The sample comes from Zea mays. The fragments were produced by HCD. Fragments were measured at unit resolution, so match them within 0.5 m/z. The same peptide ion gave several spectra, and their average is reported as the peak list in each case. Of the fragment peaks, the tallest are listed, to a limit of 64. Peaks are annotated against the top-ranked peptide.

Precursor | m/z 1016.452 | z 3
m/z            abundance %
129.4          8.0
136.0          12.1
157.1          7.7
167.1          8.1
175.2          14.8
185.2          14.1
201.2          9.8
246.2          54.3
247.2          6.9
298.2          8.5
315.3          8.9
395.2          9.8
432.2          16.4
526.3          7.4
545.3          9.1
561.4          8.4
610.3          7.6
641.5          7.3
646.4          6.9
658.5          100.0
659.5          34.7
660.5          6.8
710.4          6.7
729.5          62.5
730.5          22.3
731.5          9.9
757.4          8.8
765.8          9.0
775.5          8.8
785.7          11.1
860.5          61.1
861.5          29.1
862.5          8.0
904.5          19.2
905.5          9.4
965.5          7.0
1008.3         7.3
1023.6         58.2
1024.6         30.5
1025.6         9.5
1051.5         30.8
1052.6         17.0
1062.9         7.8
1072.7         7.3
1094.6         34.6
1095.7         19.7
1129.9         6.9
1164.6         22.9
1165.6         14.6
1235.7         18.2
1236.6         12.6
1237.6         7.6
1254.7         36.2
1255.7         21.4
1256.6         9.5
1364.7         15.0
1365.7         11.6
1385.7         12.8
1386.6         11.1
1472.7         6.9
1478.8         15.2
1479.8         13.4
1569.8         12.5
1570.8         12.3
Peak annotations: 175.2 [y_1], 246.2 [y_2], 561.4 [y_5], 658.5 [y_6], 729.5 [y_7], 860.5 [y_8], 1023.6 [y_9], 1094.6 [y_10], 1254.7 [y_11], 1385.7 [y_12], 1472.7 [y_13], 1569.8 [y_14], 785.7 [y_14++], 1072.7 [y_19++], 432.2 [b_3], 545.3 [b_4], 646.4 [b_5], 775.5 [b_6], 904.5 [b_7], 1051.5 [b_8], 526.3 [b_8++], 1164.6 [b_9], 1235.7 [b_10], 1364.7 [b_11], 1478.8 [b_12], 157.1 [y_1-H2O], 641.5 [y_6-NH3], 757.4 [b_6-H2O], 659.5 [y_6 isotope], 730.5 [y_7 isotope], 861.5 [y_8 isotope], 905.5 [b_7 isotope], 1024.6 [y_9 isotope], 1052.6 [b_8 isotope], 1095.7 [y_10 isotope], 1165.6 [b_9 isotope], 1255.7 [y_11 isotope], 1365.7 [b_11 isotope], 1386.6 [y_12 isotope], 1479.8 [b_12 isotope], 1570.8 [y_14 isotope]
Best candidate: YMHLTEEFLAENPSMC[Carbamidomethyl]AYMAPSLDAR
Certainty: 0.99
Elemental formula: C132H199N33O42S4
Calculated mass: 3046.3333 Da
Backbone bonds with an ion: 21 of 25
Protein's organism: Zea mays
Order not shown by the fragments: Y1-H3, S22-D24